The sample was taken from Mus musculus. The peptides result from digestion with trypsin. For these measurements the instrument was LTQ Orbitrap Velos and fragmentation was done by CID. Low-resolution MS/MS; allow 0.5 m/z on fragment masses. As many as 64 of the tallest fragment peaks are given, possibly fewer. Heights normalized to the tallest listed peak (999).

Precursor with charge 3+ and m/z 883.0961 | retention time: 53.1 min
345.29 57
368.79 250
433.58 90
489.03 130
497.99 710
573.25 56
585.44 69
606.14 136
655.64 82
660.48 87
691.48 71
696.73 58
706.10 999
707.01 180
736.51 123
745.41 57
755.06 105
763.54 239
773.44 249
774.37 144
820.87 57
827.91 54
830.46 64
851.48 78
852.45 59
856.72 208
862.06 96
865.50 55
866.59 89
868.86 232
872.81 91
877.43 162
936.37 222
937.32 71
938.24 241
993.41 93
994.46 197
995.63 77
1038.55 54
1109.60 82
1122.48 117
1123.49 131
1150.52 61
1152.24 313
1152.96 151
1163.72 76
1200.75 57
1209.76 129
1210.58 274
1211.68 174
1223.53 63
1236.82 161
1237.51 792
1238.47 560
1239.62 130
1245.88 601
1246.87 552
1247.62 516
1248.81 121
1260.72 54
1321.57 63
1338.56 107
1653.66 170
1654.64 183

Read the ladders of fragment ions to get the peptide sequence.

Neutral precursor mass: 2646.266 Da, from m/z 883.0961 at charge 3+.

y ions, from the C-terminus, starting at water plus a proton (19.018):
y? 736.51: +717.49 = a gap, left open
y? 865.50: +128.99 = E
y? 994.46: +128.96 = E
y? 1109.60: +115.14 = D
y? 1210.58: +100.98 = T
Going from the last y ion to the whole peptide (MH+): 1436.69 = a gap, left open

b series, read from the N-terminus, starting from a proton (1.007):
b1 345.29: +344.28 = D with the terminal +229.16
b2 573.25: +227.96 = C(+125.05)
b4 773.44: +200.19 = a gap (could be A + E, or L/I + S, or T + V, in either order)
b5 936.37: +162.93 = Y
b6 993.41: +57.04 = G
b7 1122.48: +129.07 = E
b8 1237.51: +115.03 = D
b9 1338.56: +101.05 = T
b? 1653.66: +315.10 = a gap (could be C(+125.05) + S, or E + W, in either order)

Across the two ladders, b 1338.56 to the complement of y 1210.58: 99.14 = V

Result: [TMT6plex]-DC[Nethylmaleimide](200.19 Da)YGEDTVTDEE(717.49 Da), incomplete where a mass is shown.

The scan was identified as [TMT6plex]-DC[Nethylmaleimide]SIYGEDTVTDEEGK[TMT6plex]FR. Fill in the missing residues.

The gap of 200.19 is SI, calculated 200.116.
The gap of 717.49 is GK[TMT6plex]FR, calculated 717.449.
Total: 2646.253 Da calculated, 2646.266 Da from the precursor.

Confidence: 99%
Fragment ions: 345.29 b1; 368.79 y4(2+); 497.99 y6(2+); 573.25 b2; 655.64 y9(2+); 696.73 y10-H2O(2+); 706.10 y10(2+); 736.51 y4; 745.41 a4; 763.54 y11(2+); 773.44 b4; 774.37 b4+i; 827.91 y12(2+); 856.72 y13(2+); 865.50 y5; 877.43 precursor-H2O(3+); 936.37 b5; 937.32 b5+i; 938.24 y14(2+); 993.41 b6; 994.46 y6; 995.63 y6+i; 1109.60 y7; 1122.48 b7; 1152.24 y17(2+); 1163.72 b16(2+); 1210.58 y8; 1211.68 y8+i; 1237.51 b8; 1238.47 b8+i; 1338.56 b9; 1653.66 b12; 1654.64 b12+i